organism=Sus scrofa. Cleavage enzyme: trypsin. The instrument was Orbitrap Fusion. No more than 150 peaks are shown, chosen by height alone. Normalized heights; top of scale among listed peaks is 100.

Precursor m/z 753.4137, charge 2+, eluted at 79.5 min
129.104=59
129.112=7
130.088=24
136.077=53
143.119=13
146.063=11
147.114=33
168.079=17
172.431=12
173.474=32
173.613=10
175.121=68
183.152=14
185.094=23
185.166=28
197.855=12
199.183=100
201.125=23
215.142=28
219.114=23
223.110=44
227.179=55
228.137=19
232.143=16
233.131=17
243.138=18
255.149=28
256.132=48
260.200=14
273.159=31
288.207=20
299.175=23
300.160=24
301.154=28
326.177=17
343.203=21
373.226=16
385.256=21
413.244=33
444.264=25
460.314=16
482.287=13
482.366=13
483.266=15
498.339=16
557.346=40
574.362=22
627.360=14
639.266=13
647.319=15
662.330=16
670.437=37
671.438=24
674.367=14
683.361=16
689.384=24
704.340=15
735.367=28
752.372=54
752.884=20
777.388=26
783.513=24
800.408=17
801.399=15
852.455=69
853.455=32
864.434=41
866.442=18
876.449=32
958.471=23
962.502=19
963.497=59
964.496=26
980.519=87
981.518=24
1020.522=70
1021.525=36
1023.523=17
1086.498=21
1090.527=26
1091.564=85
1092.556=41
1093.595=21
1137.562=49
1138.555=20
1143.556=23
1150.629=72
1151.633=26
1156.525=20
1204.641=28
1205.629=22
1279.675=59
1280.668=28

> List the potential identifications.
ILEGIQYDNSILK
Probability: 99%
Other possibilities: none

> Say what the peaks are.
147.11 y1; 260.20 y2; 460.31 y4; 574.36 y5; 689.38 y6; 852.46 y7; 980.52 y8; 1093.60 y9; 1150.63 y10; 1279.68 y11; 227.18 b2; 413.24 b4; 129.10 y1-H2O; 130.09 y1-NH3; 557.35 y5-NH3; 962.50 y8-H2O; 963.50 y8-NH3; 199.18 a2; 299.18 int(GIQ); 300.16 int(LEG); 136.08 imm(Y); 853.46 y7 M+1; 964.50 y8-NH3 M+1; 981.52 y8 M+1; 1151.63 y10 M+1; 1280.67 y11 M+1

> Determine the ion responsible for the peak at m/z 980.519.
m/z 980.519 is y8: the last 8 residues (QYDNSILK), charge 1+.

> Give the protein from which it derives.
IKBKB interacting protein (IKBIP, A0A8D1S598), residues 323 to 335.

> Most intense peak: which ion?
The ion observed at m/z 199.183 is a2. It represents the first 2 residues (IL), charge 1+, minus CO.